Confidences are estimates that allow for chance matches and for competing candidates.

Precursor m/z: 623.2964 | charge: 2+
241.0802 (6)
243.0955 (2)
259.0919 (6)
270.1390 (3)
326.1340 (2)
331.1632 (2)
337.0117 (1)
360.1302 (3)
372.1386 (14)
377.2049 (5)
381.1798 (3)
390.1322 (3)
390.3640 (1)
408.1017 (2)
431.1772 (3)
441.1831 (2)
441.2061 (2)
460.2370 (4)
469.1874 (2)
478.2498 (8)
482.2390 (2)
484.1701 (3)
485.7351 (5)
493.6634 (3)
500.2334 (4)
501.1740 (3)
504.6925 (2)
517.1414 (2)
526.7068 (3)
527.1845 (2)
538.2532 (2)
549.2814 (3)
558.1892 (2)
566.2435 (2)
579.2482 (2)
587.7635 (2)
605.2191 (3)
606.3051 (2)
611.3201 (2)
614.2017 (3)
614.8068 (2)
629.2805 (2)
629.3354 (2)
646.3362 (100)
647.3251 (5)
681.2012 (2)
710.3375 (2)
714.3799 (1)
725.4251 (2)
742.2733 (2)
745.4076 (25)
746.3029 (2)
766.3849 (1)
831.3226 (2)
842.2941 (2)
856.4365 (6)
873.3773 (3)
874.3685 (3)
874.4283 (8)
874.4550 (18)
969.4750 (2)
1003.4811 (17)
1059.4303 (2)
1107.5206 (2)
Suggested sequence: [Acetyl]-AEEEVPATTEK
Posterior probability: 99%
PTMs: acetylation on the N-terminus
Molecular formula: C52H84N12O23
Matched intensity: 66%
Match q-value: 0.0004
Taxon: Mus musculus
Interpreted peaks:
377.2049  y3
478.2498  y4
549.2814  y5
646.3362  y6
745.4076  y7
874.4550  y8
1003.4811  y9
243.0955  b2
372.1386  b3
501.1740  b4
460.2370  y4-H2O
856.4365  y8-H2O
241.0802  int EE-H2O
259.0919  int EE
500.2334  int PATTE

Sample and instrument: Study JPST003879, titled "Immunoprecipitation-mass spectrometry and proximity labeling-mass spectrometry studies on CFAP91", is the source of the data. Organism: Mus musculus. Experimental condition: method: nanoLC-MS/MS, timsTOF Pro. The proteins were cleaved with trypsin.